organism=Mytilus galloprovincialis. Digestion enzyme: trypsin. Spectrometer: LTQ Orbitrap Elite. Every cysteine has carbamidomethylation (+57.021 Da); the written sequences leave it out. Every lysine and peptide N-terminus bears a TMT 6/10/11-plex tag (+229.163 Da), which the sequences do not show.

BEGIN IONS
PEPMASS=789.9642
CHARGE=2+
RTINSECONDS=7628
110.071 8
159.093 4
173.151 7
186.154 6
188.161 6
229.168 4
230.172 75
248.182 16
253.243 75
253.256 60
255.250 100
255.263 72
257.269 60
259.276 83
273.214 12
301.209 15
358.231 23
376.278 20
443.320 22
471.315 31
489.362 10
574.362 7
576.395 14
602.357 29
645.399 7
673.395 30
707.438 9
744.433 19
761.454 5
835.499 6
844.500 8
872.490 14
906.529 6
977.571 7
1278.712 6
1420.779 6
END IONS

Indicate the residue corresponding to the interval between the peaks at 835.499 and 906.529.
Gap 71.030: alanine (A), residue mass 71.037.

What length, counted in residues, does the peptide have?
Residue count: 11.

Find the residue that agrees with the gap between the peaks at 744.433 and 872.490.
A gap of 128.057 fits glutamine (Q), residue mass 128.059.

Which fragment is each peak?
[(376.278, "y1 +K"), (489.362, "y2 +L"), (576.395, "y3 +S"), (707.438, "y4 +M"), (835.499, "y5 +Q"), (906.529, "y6 +A"), (977.571, "y7 +A"), (1278.712, "y10 +GLM"), (301.209, "b1 +A"), (358.231, "b2 +G"), (471.315, "b3 +L"), (602.357, "b4 +M"), (673.395, "b5 +A"), (744.433, "b6 +A"), (872.490, "b7 +Q"), (273.214, "a1"), (443.320, "a3"), (574.362, "a4"), (645.399, "a5"), (844.500, "a7"), (230.172, "cleaved tag")]

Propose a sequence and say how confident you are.
AGLMAAQMSLK, probability 0.99

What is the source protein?
Pseudouridylate synthase / pseudouridine kinase (MGAL_10B065941, A0A8B6EIR6), residues 598 to 608.